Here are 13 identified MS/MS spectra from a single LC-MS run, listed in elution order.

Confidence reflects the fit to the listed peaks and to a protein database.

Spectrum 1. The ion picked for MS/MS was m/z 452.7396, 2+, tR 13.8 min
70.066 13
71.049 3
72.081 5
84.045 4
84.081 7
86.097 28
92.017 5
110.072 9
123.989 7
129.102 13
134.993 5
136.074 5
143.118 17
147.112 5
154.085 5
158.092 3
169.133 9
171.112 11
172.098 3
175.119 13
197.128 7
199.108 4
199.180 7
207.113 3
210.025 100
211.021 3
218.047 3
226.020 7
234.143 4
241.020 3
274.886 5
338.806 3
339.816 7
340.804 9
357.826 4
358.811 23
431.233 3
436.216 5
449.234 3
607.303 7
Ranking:
1. TPVSASGASK (confidence 0.90)
Source protein: Microtubule-associated serine/threonine-protein kinase 1 (Mast1, Q9R1L5)
Explained peaks: 70.07 -> imm P, 72.08 -> imm V, 84.08 -> imm K-NH3, 129.10 -> y1-H2O, 147.11 -> y1, 171.11 -> a2, 199.11 -> b2, 234.14 -> y2, 449.23 -> y5, 607.30 -> y7

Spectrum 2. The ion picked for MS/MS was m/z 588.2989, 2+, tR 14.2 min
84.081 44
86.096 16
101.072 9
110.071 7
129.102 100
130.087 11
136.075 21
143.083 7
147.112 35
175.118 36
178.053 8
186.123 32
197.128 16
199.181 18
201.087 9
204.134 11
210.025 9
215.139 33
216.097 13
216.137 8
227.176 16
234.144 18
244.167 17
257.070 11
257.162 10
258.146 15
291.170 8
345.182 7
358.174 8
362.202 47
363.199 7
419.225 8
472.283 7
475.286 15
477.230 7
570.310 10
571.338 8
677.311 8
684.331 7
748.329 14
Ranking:
1. ELGKAEEANSK (confidence 0.99)
Source protein: Liprin-alpha-3 (Ppfia3, P60469)
Explained peaks: 84.08 -> imm K-NH3, 86.10 -> imm L/I, 129.10 -> y1-H2O, 130.09 -> y1-NH3, 147.11 -> y1, 215.14 -> a2, 216.14 -> y2-H2O, 234.14 -> y2, 257.16 -> GKA internal, 419.23 -> y4, 677.31 -> y6

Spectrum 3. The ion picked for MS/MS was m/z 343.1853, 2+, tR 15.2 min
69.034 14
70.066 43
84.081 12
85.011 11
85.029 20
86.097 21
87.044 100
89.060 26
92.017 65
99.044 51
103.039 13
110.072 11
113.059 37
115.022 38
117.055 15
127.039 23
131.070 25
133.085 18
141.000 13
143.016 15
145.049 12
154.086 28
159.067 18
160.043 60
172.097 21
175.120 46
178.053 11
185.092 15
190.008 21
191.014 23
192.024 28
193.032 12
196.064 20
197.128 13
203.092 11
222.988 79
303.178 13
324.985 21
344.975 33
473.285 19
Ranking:
1. DPGLAGR (confidence 0.90)
Source protein: MAP kinase-activating death domain protein (Madd, Q80U28)
Explained peaks: 70.07 -> imm P, 86.10 -> imm L/I, 175.12 -> y1, 185.09 -> a2, 303.18 -> y3, 473.29 -> y5

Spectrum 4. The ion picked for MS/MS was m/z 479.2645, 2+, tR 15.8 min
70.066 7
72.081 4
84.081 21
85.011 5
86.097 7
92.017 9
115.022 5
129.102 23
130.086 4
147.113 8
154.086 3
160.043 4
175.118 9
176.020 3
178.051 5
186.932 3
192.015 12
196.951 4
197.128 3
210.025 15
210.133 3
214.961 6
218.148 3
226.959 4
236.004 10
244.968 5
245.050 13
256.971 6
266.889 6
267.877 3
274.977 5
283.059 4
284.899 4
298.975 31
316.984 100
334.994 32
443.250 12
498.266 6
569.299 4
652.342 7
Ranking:
1. KIM(ox)APPER (confidence 0.90)
Source protein: Capping protein inhibiting regulator of actin like (Cracdl, E9Q3M9)
Explained peaks: 70.07 -> imm P, 84.08 -> imm K-NH3, 86.10 -> imm L/I, 175.12 -> y1, 443.25 -> b4-NH3, 498.27 -> y4, 569.30 -> y5, 652.34 -> y6-CH4SO

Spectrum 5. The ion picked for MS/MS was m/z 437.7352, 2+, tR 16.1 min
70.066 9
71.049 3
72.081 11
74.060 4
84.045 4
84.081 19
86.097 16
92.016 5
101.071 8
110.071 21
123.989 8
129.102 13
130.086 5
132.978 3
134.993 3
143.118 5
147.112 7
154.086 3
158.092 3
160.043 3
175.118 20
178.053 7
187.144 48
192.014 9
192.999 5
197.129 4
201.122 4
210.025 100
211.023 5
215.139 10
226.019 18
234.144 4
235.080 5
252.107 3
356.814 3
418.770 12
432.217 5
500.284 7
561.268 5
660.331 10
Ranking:
1. TLVEQER (confidence 0.99)
Explained peaks: 72.08 -> imm V, 74.06 -> a1, 84.05 -> imm E-H2O, 86.10 -> imm L/I, 101.07 -> imm Q, 158.09 -> y1-NH3, 175.12 -> y1, 187.14 -> a2, 197.13 -> b2-H2O, 215.14 -> b2, 432.22 -> y3, 561.27 -> y4, 660.33 -> y5

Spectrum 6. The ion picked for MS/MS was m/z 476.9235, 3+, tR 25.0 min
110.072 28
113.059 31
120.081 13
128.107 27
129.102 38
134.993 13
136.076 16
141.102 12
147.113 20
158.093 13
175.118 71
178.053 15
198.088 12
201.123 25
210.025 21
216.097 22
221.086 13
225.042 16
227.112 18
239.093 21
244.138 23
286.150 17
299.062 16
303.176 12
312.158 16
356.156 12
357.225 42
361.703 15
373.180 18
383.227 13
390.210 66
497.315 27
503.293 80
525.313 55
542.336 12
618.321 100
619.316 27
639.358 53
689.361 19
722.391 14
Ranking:
1. SRLPANTADISQR (confidence 0.99)
Explained peaks: 158.09 -> y1-NH3, 175.12 -> y1, 198.09 -> NT-H2O internal, 201.12 -> IS internal, 216.10 -> NT internal, 227.11 -> b2-NH3, 244.14 -> b2, 286.15 -> y2-NH3, 303.18 -> y2, 357.23 -> b3, 361.70 -> b7-H2O++, 373.18 -> y3-NH3, 390.21 -> y3, 497.32 -> a5, 503.29 -> y4, 525.31 -> b5, 618.32 -> y5, 619.32 -> b12-NH3++, 639.36 -> b6, 689.36 -> y6, 722.39 -> b7-H2O

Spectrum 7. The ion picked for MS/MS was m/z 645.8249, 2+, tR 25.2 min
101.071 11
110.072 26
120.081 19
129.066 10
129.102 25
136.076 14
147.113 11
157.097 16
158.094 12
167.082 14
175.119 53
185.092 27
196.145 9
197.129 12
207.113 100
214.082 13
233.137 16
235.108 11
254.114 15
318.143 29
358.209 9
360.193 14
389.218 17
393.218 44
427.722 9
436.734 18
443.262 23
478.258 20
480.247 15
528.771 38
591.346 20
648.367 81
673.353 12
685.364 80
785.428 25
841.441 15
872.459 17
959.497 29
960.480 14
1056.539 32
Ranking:
1. SFPSSHGLTTTR (confidence 0.99)
Source protein: SRC kinase signaling inhibitor 1 (Srcin1, Q9QWI6)
Explained peaks: 110.07 -> imm H, 120.08 -> imm F, 157.10 -> PS-CO internal, 158.09 -> y1-NH3, 167.08 -> PS-H2O internal, 175.12 -> y1, 185.09 -> PS internal, 207.11 -> a2, 235.11 -> b2, 360.19 -> y3-NH3, 393.22 -> y7++, 427.72 -> y8-H2O++, 436.73 -> y8++, 478.26 -> y4, 480.25 -> y9++, 528.77 -> y10++, 591.35 -> y5, 648.37 -> y6, 785.43 -> y7, 872.46 -> y8, 959.50 -> y9, 1056.54 -> y10

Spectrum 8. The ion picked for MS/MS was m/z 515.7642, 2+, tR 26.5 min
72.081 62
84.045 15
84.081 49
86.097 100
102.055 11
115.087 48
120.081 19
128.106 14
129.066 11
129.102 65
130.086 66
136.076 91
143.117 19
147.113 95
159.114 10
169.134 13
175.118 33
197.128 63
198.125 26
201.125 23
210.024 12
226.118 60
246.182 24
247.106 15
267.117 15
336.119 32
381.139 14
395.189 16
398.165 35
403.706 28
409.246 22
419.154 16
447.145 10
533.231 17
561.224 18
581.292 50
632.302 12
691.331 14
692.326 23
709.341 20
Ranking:
1. (pyro)-QLPQGDYVK (confidence 0.99)
Source protein: Disintegrin and metalloproteinase domain-containing protein 22 (Adam22, Q9R1V6)
Explained peaks: 72.08 -> imm V, 84.05 -> a1, 84.08 -> imm K-NH3, 86.10 -> imm L/I, 129.10 -> y1-H2O, 130.09 -> y1-NH3, 136.08 -> imm Y, 147.11 -> y1, 197.13 -> a2, 198.13 -> PQ-CO internal, 226.12 -> PQ internal, 246.18 -> y2, 336.12 -> GDY internal, 395.19 -> y7-NH3++, 398.17 -> PQGD internal, 403.71 -> y7++, 409.25 -> y3, 561.22 -> PQGDY internal, 581.29 -> y5, 691.33 -> y6-H2O, 692.33 -> y6-NH3, 709.34 -> y6

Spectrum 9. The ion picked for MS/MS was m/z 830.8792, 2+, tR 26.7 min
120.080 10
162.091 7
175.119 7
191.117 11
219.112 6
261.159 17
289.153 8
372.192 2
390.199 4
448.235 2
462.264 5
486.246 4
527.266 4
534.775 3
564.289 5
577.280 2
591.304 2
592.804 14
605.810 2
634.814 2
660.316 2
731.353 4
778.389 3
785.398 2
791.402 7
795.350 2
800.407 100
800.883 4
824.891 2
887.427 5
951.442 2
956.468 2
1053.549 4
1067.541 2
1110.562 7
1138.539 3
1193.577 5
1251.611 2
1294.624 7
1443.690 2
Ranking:
1. AFVDNYGVAM(ox)ETAEK (confidence 0.90)
Source protein: Breakpoint cluster region protein (Bcr, Q6PAJ1)
Explained peaks: 120.08 -> imm F, 191.12 -> a2, 219.11 -> b2, 448.24 -> y4, 577.28 -> y5, 660.32 -> y6-CH4SO, 731.35 -> y7-CH4SO, 795.35 -> y7, 951.44 -> y9

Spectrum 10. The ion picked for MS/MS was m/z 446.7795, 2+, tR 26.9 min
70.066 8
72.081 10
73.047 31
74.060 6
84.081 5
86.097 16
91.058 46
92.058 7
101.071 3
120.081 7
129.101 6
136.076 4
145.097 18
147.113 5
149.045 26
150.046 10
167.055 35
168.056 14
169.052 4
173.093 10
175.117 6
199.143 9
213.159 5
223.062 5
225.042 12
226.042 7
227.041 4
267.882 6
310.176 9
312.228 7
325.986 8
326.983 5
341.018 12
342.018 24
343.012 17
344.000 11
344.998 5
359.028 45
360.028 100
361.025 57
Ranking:
1. TAVVLVYK (confidence 0.90)
Source protein: Rho guanine nucleotide exchange factor TIAM1 (Tiam1, Q60610)
Explained peaks: 72.08 -> imm V, 74.06 -> a1, 84.08 -> imm K-NH3, 86.10 -> imm L/I, 129.10 -> y1-H2O, 136.08 -> imm Y, 145.10 -> a2, 147.11 -> y1, 173.09 -> b2, 310.18 -> y2

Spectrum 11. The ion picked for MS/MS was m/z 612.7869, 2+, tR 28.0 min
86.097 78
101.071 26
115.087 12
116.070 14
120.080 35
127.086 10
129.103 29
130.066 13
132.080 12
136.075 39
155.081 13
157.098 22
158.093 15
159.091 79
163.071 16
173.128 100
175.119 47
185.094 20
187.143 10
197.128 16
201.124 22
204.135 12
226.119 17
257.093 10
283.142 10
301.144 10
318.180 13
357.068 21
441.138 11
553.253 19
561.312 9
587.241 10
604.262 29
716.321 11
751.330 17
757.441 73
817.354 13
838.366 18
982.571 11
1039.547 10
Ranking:
1. TVWSFGGGDNGK (confidence 0.99)
Source protein: HECT-type E3 ubiquitin transferase (Herc1, E9PZP8)
Explained peaks: 120.08 -> imm F, 129.10 -> y1-H2O, 159.09 -> imm W, 173.13 -> a2, 201.12 -> b2, 204.14 -> y2, 301.14 -> y3-NH3, 318.18 -> y3, 553.25 -> y11-H2O++, 587.24 -> y7-NH3, 604.26 -> y7, 751.33 -> y8, 838.37 -> y9

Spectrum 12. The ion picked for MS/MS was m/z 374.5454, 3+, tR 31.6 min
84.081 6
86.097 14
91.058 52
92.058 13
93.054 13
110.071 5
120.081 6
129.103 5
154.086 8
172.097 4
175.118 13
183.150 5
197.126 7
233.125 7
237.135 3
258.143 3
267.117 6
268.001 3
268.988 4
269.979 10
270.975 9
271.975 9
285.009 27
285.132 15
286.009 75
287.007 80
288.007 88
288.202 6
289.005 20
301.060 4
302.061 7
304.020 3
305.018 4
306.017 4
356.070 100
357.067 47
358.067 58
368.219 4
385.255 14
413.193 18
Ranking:
1. FHQIPNPLR (confidence 0.90)
Explained peaks: 86.10 -> imm L/I, 110.07 -> imm H, 120.08 -> imm F, 175.12 -> y1, 285.13 -> b2, 288.20 -> y2, 385.26 -> y3, 413.19 -> b3

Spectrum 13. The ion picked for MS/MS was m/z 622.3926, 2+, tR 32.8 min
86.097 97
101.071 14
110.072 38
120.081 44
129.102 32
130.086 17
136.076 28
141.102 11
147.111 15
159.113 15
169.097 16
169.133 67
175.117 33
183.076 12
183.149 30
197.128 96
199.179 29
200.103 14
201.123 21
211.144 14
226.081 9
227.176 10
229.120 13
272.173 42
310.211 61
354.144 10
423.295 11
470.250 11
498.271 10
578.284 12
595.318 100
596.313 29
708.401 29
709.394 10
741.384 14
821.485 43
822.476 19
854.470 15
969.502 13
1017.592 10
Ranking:
1. LIPVILPPEPR (confidence 0.99)
Source protein: Capping protein inhibiting regulator of actin like (Cracdl, E9Q3M9)
Explained peaks: 86.10 -> imm L/I, 175.12 -> y1, 199.18 -> a2, 227.18 -> b2, 272.17 -> y2, 310.21 -> IPV internal, 423.30 -> b4, 498.27 -> y4, 578.28 -> y5-NH3, 595.32 -> y5, 596.31 -> y5 isotope, 708.40 -> y6, 709.39 -> y6 isotope, 821.49 -> y7, 822.48 -> y7 isotope, 1017.59 -> y9

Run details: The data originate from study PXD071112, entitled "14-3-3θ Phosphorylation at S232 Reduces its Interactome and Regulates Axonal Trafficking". Organism(s): Mus musculus. The proteins underwent trypsin digestion. Fragmentation by HCD; spectra measured on LTQ Orbitrap Velos.